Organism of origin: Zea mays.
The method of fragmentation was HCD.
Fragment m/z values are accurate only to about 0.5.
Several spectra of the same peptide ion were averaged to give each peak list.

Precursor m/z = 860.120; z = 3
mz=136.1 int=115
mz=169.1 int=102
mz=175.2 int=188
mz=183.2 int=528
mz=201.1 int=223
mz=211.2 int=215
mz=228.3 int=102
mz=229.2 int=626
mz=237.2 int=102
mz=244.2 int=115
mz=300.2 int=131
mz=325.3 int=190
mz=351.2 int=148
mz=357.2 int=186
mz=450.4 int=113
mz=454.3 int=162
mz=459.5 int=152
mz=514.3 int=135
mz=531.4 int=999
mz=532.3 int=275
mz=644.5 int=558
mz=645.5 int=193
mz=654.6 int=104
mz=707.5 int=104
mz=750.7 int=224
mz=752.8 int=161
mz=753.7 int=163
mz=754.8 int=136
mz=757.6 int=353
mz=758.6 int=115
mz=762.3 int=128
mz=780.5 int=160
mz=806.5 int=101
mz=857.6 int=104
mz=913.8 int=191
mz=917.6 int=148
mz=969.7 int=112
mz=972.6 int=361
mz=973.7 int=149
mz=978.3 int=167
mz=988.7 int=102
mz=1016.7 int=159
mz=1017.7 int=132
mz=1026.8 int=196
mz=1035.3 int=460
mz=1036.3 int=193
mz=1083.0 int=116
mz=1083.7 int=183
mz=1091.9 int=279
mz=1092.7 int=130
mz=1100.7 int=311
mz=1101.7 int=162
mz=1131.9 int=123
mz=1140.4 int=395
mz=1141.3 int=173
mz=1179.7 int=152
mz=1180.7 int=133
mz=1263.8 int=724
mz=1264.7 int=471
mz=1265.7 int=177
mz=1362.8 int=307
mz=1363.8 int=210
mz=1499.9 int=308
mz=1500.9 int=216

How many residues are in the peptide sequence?
Peptide length = 22 residues.

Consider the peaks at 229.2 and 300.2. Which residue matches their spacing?
Observed difference: 71.0. Matching residue: alanine (A). Residue mass: 71.0.

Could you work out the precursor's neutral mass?
With 1.00728 as the proton mass, (m/z − 1.00728) × 3 = 2577.338 Da.

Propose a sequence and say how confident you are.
{"LDAPLNEINVHVYQNTILPMQR": 0.99}

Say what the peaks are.
- 136.1: Imm-Y
- 175.2: y1
- 201.1: a2
- 211.2: b2-H2O
- 229.2: b2
- 300.2: b3
- 514.3: y4-NH3
- 531.4: y4
- 532.3: y4 13C
- 644.5: y5
- 645.5: y5 13C
- 750.7: y12++
- 757.6: y6
- 758.6: y6 13C
- 913.8: y15++
- 972.6: y8
- 973.7: y8 13C
- 978.3: y16++
- 1035.3: y17++
- 1091.9: y18++
- 1100.7: y9
- 1101.7: y9 13C
- 1140.4: y19++
- 1263.8: y10
- 1264.7: y10 13C
- 1362.8: y11
- 1363.8: y11 13C
- 1499.9: y12
- 1500.9: y12 13C

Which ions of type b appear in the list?
b2 and b3.